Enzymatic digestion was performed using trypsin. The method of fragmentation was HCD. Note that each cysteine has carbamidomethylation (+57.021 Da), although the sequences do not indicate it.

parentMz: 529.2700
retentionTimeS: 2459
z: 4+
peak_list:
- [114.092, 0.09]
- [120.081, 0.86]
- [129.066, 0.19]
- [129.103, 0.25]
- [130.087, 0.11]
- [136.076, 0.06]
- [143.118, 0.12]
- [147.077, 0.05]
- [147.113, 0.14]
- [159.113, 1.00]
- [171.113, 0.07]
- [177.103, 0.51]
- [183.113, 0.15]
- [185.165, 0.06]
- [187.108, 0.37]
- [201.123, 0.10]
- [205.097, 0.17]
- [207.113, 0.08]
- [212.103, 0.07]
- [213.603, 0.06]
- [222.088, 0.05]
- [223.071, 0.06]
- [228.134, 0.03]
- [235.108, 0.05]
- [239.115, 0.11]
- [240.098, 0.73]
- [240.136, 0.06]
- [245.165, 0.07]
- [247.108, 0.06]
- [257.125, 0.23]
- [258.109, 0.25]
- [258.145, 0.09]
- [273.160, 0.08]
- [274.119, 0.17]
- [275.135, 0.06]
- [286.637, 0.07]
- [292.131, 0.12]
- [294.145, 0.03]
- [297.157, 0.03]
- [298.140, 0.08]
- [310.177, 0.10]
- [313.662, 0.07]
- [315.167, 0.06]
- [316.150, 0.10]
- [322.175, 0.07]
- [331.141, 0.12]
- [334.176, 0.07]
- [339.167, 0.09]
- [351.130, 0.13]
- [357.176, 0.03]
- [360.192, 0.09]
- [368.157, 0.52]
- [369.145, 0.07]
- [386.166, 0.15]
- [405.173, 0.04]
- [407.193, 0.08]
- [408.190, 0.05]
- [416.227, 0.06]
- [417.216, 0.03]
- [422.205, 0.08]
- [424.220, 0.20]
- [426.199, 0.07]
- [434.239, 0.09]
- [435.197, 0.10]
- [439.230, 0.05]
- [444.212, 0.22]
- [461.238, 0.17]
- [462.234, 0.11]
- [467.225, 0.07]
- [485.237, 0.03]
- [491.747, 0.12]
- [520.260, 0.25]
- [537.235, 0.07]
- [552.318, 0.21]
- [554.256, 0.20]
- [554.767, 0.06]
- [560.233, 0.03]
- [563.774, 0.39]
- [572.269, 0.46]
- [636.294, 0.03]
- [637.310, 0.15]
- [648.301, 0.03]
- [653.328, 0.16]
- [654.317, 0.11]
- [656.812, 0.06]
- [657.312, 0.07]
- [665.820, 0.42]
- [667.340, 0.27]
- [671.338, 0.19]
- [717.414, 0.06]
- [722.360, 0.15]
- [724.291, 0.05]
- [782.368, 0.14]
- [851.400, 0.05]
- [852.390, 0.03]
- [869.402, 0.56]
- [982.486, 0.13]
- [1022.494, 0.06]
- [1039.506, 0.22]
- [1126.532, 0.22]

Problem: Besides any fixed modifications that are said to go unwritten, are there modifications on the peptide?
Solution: No modification to report.

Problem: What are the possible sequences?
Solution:
1. SVEQQVIGFSGLSDDKNYK: 0.90

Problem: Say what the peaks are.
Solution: 147.113 y_1+; 310.177 y_2+; 424.220 y_3+; 552.318 y_4+; 667.340 y_5+; 334.176 y_5++; 782.368 y_6+; 869.402 y_7+; 982.486 y_8+; 491.747 y_8++; 1039.506 y_9+; 520.260 y_9++; 1126.532 y_10+; 563.774 y_10++; 637.310 y_11++; 665.820 y_12++; 722.360 y_13++; 187.108 b_2+; 316.150 b_3+; 444.212 b_4+; 572.269 b_5+; 671.338 b_6+; 129.103 y_1-H2O+; 130.087 y_1-NH3+; 147.077 y_2-NH3++; 407.193 y_3-NH3+; 851.400 y_7-H2O+; 554.767 y_10-H2O++; 656.812 y_12-H2O++; 657.312 y_12-NH3++; 298.140 b_3-H2O+; 426.199 b_4-H2O+; 554.256 b_5-H2O+; 653.328 b_6-H2O+; 654.317 b_6-NH3+; 159.113 a_2+; 143.118 int(IG-CO); 171.113 int(IG); 177.103 int(GF-CO); 183.113 int(LS-H2O); 201.123 int(LS); 205.097 int(GF); 207.113 int(FS-CO); 228.134 int(QV); 235.108 int(FS); 240.098 int(EQ-H2O); 240.136 int(SGL-H2O); 257.125 int(QQ); 258.109 int(EQ); 258.145 int(SGL); 274.119 int(GFS-H2O); 292.131 int(GFS); 339.167 int(VEQ-H2O); 357.176 int(VEQ); 368.157 int(EQQ-H2O); 386.166 int(EQQ); 485.237 int(VEQQ); 120.081 imm F; 136.076 imm Y